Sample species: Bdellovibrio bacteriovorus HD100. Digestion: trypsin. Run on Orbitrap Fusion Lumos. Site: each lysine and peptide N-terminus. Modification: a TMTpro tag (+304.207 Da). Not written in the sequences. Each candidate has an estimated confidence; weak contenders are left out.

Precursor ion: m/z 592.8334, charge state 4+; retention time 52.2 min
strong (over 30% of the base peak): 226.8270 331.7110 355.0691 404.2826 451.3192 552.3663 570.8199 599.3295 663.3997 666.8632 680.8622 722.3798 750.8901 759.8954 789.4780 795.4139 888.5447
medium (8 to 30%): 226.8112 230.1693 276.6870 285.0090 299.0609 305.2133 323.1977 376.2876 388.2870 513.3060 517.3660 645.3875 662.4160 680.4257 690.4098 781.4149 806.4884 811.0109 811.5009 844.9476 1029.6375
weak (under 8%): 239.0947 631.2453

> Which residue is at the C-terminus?
Residue: lysine (K).

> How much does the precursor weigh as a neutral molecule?
By the relation M = (m/z − 1.00728) × 4, M is 2367.304 Da.

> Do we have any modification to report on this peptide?
No reportable modification.

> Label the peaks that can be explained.
451.3192: y1; 552.3663: y2; 276.6870: y2^2; 680.4257: y3; 404.2826: b1; 690.4098: b4; 789.4780: b5; 888.5447: b6; 513.3060: b7^2; 570.8199: b8^2; 599.3295: b9^2; 680.8622: b10^2; 759.8954: b12^2; 795.4139: b13^2; 844.9476: b14^2; 662.4160: y3-H2O; 663.3997: y3-NH3; 331.7110: y3-H2O^2; 781.4149: y12-H2O^2; 722.3798: b11-H2O^2; 750.8901: b12-H2O^2; 376.2876: a1; 305.2133: tag ion

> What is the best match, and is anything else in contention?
{"VTGQVVHDGYTGAVQTK": "confident, 99%"}

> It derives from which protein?
Trypsin (Bd0629, Q6MQ55), residues 104 to 120.

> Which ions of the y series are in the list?
y1, y2 and y3.

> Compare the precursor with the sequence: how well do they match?
Calc. m/z 592.8334, error +0.1 ppm.